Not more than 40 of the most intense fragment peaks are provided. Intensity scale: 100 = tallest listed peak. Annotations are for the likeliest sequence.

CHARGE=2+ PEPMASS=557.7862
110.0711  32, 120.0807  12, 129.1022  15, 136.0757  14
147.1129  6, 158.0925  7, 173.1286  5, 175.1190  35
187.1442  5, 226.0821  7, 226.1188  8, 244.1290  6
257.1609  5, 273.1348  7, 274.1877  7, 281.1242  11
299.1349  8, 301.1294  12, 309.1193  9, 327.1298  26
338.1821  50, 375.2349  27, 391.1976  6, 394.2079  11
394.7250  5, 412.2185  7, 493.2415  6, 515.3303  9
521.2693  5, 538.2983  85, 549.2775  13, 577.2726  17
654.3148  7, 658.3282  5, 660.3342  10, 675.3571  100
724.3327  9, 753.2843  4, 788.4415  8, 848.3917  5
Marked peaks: 175.1190 (y1 +R) | 274.1877 (y2 +V) | 375.2349 (y3 +T) | 538.2983 (y4 +Y) | 675.3571 (y5 +H) | 338.1821 (y5++) | 788.4415 (y6 +I) | 394.7250 (y6++) | 226.0821 (b2 +(pyro)-QN) | 327.1298 (b3 +T) | 577.2726 (b5 +IH) | 158.0925 (y1-NH3) | 257.1609 (y2-NH3) | 521.2693 (y4-NH3) | 658.3282 (y5-NH3) | 309.1193 (b3-H2O) | 299.1349 (a3) | 549.2775 (precursor-NH3++) | 273.1348 (internal HY-CO) | 301.1294 (internal HY) | 110.0711 (immonium H) | 136.0757 (immonium Y)
Candidate sequences:
* (pyro)-QNTIHYTVR: 0.99
Monoisotopic mass: 1113.5567 Da | Mass error: +1.0 ppm | Protein's organism: Homo sapiens | Neutral mass: 1113.558 Da | Order taken from the database: Q1-N2

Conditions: Species sampled: Homo sapiens. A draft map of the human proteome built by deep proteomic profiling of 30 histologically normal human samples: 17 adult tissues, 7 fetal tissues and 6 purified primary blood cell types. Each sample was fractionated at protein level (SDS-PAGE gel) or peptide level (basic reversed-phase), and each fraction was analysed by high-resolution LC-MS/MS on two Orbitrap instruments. Conditions of this sample: clinical group: histologically normal; time: adult; material: testis; extract: basic reversed-phase peptide fractionation; method: basic reversed-phase fractionation, LTQ Orbitrap Elite; fraction: 24. The digestion used trypsin. Fragment ions were generated by HCD.